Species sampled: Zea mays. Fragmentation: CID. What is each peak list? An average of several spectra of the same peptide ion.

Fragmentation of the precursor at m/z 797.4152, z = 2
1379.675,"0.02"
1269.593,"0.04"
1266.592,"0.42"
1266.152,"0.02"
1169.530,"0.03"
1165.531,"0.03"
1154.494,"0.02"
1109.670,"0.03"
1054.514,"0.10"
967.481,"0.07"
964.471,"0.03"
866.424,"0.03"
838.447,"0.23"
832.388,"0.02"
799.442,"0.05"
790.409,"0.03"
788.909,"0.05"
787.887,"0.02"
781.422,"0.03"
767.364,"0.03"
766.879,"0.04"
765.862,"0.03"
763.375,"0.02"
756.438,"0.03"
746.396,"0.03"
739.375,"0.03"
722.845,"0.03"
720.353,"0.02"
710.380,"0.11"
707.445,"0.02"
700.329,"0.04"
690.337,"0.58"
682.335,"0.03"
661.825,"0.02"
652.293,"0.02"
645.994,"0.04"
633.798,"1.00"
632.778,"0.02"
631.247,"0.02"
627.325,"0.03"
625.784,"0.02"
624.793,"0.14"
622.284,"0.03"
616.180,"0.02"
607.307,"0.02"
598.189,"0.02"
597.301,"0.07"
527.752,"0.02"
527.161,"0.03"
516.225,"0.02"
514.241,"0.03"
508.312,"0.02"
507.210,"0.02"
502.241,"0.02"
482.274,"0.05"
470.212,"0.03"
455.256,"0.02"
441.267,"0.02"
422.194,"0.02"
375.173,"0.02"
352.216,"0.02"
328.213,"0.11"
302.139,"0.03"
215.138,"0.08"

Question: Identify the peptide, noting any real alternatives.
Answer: TILPDSEGAIDGHLR
Match confidence: 0.99
Also possible: -

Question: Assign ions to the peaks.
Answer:
b2 215.138
b3 328.213
y4 482.274
y10++ 527.752
y5 597.301
y12-H2O++ 624.793
b6 627.325
y12++ 633.798
y13++ 690.337
y6 710.380
y7 781.422
y8 838.447
b9-H2O 866.424
y9 967.481
y10 1054.514
b12 1169.530
y12 1266.592
y13 1379.675